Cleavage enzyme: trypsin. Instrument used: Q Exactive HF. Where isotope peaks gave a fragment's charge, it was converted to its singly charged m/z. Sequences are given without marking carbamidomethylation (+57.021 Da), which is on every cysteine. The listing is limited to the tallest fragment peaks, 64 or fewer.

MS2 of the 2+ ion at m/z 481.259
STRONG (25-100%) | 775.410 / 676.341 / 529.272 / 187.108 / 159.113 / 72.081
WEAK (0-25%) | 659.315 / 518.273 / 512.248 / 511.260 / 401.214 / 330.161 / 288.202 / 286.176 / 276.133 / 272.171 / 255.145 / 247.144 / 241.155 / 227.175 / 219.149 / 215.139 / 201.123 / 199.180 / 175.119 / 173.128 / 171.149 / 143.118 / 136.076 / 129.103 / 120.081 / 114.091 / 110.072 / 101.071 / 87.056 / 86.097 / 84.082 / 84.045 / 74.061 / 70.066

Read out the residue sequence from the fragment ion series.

The neutral mass of the precursor (m/z 481.259, 2+) is 960.503 Da.

y series | from C-terminus | start H2O + H+ (19.018):
y1 175.119: +156.101 = R
y2 272.171: +97.052 = P
y3 401.214: +129.043 = E
y4 529.272: +128.058 = Q
y5 676.341: +147.069 = F
y6 775.410: +99.069 = V
Last y -> MH+ (whole peptide): 186.10 = a gap consistent with S + V

b-ion series, N-terminus onward, starting at 1.007 (a proton):
b2 187.108: +186.101 = a gap consistent with S + V
b3 286.176: +99.068 = V

Reading, N- to C-terminus: (186.101 Da)VFQEPR (unresolved stretches are given as masses).

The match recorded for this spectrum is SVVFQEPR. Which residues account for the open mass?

SV weighs 186.100, for the gap of 186.101.
Peptide mass: 960.503 Da (calculated).

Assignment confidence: 99%
Annotated peaks: 159.113 (a2) | 187.108 (b2) | 676.341 (y5) | 775.410 (y6) | 529.272 (y4) | 72.081 (Imm-V) | 272.171 (y2) | 219.149 (internal-VF-CO) | 286.176 (b3) | 401.214 (y3) | 120.081 (Imm-F) | 247.144 (internal-VF) | 255.145 (y2-NH3) | 175.119 (y1) | 512.248 (y4-NH3) | 511.260 (y4-H2O) | 70.066 (Imm-P) | 276.133 (internal-FQ) | 101.071 (Imm-Q) | 330.161 (y5-NH3^2) | 84.045 (Imm-E-H2O) | 659.315 (y5-NH3)